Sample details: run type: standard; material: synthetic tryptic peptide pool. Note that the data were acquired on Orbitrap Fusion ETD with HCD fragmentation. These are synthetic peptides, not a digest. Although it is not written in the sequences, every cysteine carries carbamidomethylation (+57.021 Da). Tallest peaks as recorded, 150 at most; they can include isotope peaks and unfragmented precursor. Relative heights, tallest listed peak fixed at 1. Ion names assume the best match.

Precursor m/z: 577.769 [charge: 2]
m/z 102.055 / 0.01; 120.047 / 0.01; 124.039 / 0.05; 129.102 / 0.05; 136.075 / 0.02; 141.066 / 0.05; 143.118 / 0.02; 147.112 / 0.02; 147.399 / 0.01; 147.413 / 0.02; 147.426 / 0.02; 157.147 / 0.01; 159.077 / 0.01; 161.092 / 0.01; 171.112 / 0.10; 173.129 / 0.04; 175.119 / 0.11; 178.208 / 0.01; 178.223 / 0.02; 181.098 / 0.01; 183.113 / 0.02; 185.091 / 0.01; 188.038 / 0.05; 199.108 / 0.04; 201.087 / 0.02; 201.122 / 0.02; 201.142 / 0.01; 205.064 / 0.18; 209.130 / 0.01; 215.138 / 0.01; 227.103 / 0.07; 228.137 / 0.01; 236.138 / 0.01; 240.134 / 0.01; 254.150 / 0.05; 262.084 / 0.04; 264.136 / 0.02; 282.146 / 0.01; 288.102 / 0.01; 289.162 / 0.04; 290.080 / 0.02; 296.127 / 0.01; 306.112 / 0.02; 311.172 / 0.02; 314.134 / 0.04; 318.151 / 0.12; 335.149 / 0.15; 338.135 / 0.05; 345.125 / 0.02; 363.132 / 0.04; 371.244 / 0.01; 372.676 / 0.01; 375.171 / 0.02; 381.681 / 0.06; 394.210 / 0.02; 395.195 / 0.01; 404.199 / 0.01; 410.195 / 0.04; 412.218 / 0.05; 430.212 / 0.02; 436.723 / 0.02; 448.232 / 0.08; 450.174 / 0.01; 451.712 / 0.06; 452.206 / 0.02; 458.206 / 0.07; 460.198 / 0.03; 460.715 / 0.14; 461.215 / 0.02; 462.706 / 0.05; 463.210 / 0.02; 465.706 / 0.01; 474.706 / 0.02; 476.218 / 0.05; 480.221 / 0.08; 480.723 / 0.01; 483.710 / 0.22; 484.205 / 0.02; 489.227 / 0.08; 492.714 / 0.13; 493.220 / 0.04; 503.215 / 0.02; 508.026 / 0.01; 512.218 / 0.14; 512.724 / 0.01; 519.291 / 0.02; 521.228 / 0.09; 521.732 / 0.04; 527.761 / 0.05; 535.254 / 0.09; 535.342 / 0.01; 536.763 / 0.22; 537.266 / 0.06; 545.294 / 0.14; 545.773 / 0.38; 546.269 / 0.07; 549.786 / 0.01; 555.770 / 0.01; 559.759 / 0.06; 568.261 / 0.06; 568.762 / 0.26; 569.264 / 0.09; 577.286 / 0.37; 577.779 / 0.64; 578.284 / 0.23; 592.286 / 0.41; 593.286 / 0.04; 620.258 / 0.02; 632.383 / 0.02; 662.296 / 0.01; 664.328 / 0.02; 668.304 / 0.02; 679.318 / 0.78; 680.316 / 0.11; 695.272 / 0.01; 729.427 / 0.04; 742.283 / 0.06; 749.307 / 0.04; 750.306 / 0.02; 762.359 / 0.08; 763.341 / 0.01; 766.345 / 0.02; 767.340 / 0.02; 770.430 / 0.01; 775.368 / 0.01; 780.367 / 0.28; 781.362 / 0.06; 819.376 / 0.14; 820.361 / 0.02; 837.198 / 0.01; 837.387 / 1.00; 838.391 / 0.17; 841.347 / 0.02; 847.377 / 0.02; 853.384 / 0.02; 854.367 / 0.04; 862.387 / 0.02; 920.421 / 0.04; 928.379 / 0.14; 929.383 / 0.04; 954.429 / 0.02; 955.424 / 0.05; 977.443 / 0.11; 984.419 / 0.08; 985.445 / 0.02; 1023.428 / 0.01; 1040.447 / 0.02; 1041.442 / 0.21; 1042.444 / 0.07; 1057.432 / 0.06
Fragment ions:
175.119	y1
335.149	y2
448.232	y3
592.286	y5
679.318	y6
780.367	y7
837.387	y8
984.419	y9
492.714	y9(2+)
1041.442	y10
521.228	y10(2+)
171.112	b2
318.151	b3
375.171	b4
476.218	b5
662.296	y6-NH3
762.359	y7-H2O
763.341	y7-NH3
381.681	y7-H2O(2+)
819.376	y8-H2O
410.195	y8-H2O(2+)
920.421	y9-CH4SO
460.715	y9-CH4SO(2+)
483.710	y9-H2O(2+)
484.205	y9-NH3(2+)
977.443	y10-CH4SO
1023.428	y10-H2O
489.227	y10-CH4SO(2+)
512.218	y10-H2O(2+)
254.150	b3-CH4SO
311.172	b4-CH4SO
412.218	b5-CH4SO
458.206	b5-H2O
143.118	a2
545.773	precursor-CH4SO(2+)
568.762	precursor-H2O(2+)
141.066	int. GT-H2O
159.077	int. GT
173.129	int. SL-CO
183.113	int. SL-H2O
201.122	int. SL
205.064	int. GM[Oxidation]
262.084	int. GM[Oxidation]G
288.102	int. M[Oxidation]GT-H2O
306.112	int. M[Oxidation]GT
363.132	int. GM[Oxidation]GT
461.215	y9-CH4SO(2+) 13C
493.220	y9(2+) 13C
512.724	y10-H2O(2+) 13C
521.732	y10(2+) 13C
546.269	precursor-CH4SO(2+) 13C
569.264	precursor-H2O(2+) 13C
593.286	y5 13C
680.316	y6 13C
781.362	y7 13C
838.391	y8 13C
1042.444	y10 13C
Rank 1: LGM[Oxidation]GTSGSLCR, probability 0.99
PTMs: oxidation on M3 | Cleavages seen: 9 of 10 | Precursor neutral mass: 1153.523 Da | Peptide ends: one end was not made by the enzyme | Residues the ladder does not order: G7-S8